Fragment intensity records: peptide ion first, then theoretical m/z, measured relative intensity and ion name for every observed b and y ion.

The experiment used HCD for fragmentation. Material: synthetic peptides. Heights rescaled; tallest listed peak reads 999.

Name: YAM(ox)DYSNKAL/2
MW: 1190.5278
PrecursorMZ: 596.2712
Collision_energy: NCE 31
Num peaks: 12
132.102 490 y1
203.139 719 y2
235.108 999 b2
331.234 390 y3
382.143 410 b3
497.170 440 b4
532.309 649 y5
660.233 280 b5
695.372 649 y6
810.399 719 y7
957.435 819 y8
1028.472 400 y9

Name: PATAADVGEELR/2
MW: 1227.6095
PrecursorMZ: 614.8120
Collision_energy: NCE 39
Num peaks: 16
169.097 999 b2
175.119 410 y1
270.145 450 b3
288.203 500 y2
341.182 120 b4
412.219 30 b5
417.246 170 y3
527.246 60 b6
546.288 50 y4
603.310 390 y5
702.378 899 y6
817.405 330 y7
888.442 390 y8
959.479 310 y9
1060.527 430 y10
1131.564 280 y11

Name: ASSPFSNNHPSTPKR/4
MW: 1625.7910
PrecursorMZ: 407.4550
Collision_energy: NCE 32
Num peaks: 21
159.076 200 b2
175.119 330 y1
200.637 50 y3 2+
274.824 20 y7 3+
303.214 30 y2
343.203 410 y6 2+
379.863 80 y10 3+
400.267 200 y3
411.733 110 y7 2+
428.886 80 y11 3+
461.237 370 y12 3+
468.754 70 y8 2+
490.248 40 y13 3+
501.314 100 y4
525.776 130 y9 2+
569.292 859 y10 2+
588.346 240 y5
642.826 589 y11 2+
685.399 999 y6
691.352 100 y12 2+
822.458 60 y7

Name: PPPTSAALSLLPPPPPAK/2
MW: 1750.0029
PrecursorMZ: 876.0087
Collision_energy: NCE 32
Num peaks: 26
147.113 30 y1
195.113 140 b2
315.203 110 y3
393.213 80 b4
412.255 410 y4
480.245 40 b5
509.308 729 y5
551.282 50 b6
606.361 410 y6
703.414 999 y7
735.404 120 b8
778.956 30 y16 2+
816.498 90 y8
822.436 90 b9
827.482 490 y17 2+
929.582 30 y9
935.520 160 b10
1016.614 90 y10
1048.604 350 b11
1129.698 60 y11
1145.656 70 b12
1200.735 40 y12
1242.709 30 b13
1271.772 10 y13
1358.804 10 y14
1556.905 60 y16

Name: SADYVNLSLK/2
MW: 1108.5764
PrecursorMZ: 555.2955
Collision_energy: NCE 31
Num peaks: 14
147.113 110 y1
159.076 879 b2
260.197 100 y2
274.103 669 b3
347.229 290 y3
418.747 30 y7 2+
437.167 70 b4
460.313 140 y4
536.235 10 b5
574.356 549 y5
673.424 729 y6
836.488 470 y7
951.515 999 y8
1022.552 40 y9

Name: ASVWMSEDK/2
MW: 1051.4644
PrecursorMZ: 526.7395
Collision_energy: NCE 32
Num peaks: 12
147.113 70 y1
159.076 170 b2
262.140 200 y2
391.182 60 y3
398.171 40 y6 2+
444.224 40 b4
447.705 20 y7 2+
478.214 410 y4
609.255 649 y5
795.334 999 y6
894.403 210 y7
981.435 90 y8

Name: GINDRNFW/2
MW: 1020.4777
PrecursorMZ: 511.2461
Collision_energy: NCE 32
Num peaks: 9
171.113 100 b2
205.097 240 y1
352.166 40 y2
556.284 40 b5
622.310 110 y4
670.327 150 b6
737.337 170 y5
817.395 190 b7
851.379 999 y6

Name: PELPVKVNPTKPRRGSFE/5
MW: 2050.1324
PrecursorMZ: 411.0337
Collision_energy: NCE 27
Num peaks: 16
148.060 200 y1
227.103 400 b2
340.187 699 b3
392.216 599 y10 3+
424.722 999 y7 2+
437.239 300 b4
488.770 899 y8 2+
505.951 899 y13 3+
536.308 200 b5
538.974 200 y14 3+
539.294 599 y9 2+
571.325 799 y15 3+
587.820 500 y10 2+
644.841 300 y11 2+
694.376 300 y12 2+
758.423 200 y13 2+

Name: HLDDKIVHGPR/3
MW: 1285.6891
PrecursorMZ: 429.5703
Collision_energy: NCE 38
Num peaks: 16
175.119 370 y1
233.630 470 y4 2+
251.150 609 b2
272.172 120 y2
329.193 809 y3
361.695 40 b6 2+
366.177 170 b3
403.753 30 y7 2+
461.267 30 y8 2+
466.252 999 y4
481.204 280 b4
565.320 769 y5
609.299 190 b5
678.405 340 y6
806.500 30 y7
1036.553 20 y9

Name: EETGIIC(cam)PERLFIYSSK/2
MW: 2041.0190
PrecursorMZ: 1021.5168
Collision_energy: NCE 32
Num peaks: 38
147.113 280 y1
234.145 559 y2
259.092 250 b2
321.177 779 y3
360.140 70 b3
417.162 350 b4
484.240 999 y4
530.246 380 b5
593.282 50 b10 2+
597.324 290 y5
620.340 40 y10 2+
643.330 110 b6
649.824 60 b11 2+
700.356 180 y11 2+
723.358 70 b12 2+
744.393 80 y6
756.898 160 y12 2+
779.900 40 b13 2+
803.360 80 b7
813.440 30 y13 2+
841.950 100 y14 2+
857.477 40 y7
892.474 290 y15 2+
956.995 50 y16 2+
1142.620 50 y9
1185.557 90 b10
1239.673 689 y10
1298.641 90 b11
1399.704 689 y11
1445.709 220 b12
1512.788 639 y12
1558.793 350 b13
1625.872 50 y13
1682.893 110 y14
1721.857 150 b14
1783.941 50 y15
1808.889 100 b15
1895.921 30 b16

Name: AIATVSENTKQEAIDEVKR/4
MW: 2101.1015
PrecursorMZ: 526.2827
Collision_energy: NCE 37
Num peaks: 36
175.119 320 y1
185.128 769 b2
201.645 20 y3 2+
256.166 100 b3
266.166 20 y4 2+
303.214 120 y2
323.680 70 y5 2+
357.213 30 b4
380.222 60 y6 2+
402.282 200 y3
415.740 40 y7 2+
477.591 20 y12 3+
480.261 20 y8 2+
520.606 20 y13 3+
531.325 430 y4
544.291 50 y9 2+
549.616 80 y14 3+
582.639 40 y15 3+
608.338 160 y10 2+
616.322 20 y16 3+
646.352 719 y5
658.862 130 y11 2+
672.344 30 b13 2+
715.884 250 y12 2+
759.436 370 y6
780.405 140 y13 2+
786.399 30 b8
823.921 999 y14 2+
830.473 390 y7
873.455 300 y15 2+
923.979 40 y16 2+
959.516 370 y8
1087.574 430 y9
1215.669 110 y10
1316.717 40 y11
1430.760 10 y12

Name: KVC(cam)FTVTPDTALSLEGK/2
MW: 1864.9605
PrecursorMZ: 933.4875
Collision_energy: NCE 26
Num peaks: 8
204.134 10 y2
735.386 20 b6
836.433 20 b7
933.489 999 y9
1030.542 40 y10
1131.589 40 y11
1230.658 10 y12
1331.705 10 y13

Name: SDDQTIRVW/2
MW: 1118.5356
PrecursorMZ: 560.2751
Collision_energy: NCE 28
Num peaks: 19
203.066 529 b2
205.097 440 y1
304.166 220 y2
318.093 300 b3
401.732 20 y6 2+
408.696 150 b7 2+
446.152 110 b4
458.230 20 b8 2+
459.246 40 y7 2+
460.267 709 y3
547.199 120 b5
573.351 619 y4
660.284 20 b6
674.398 999 y5
802.457 250 y6
816.385 270 b7
915.453 240 b8
917.484 340 y7
1032.511 30 y8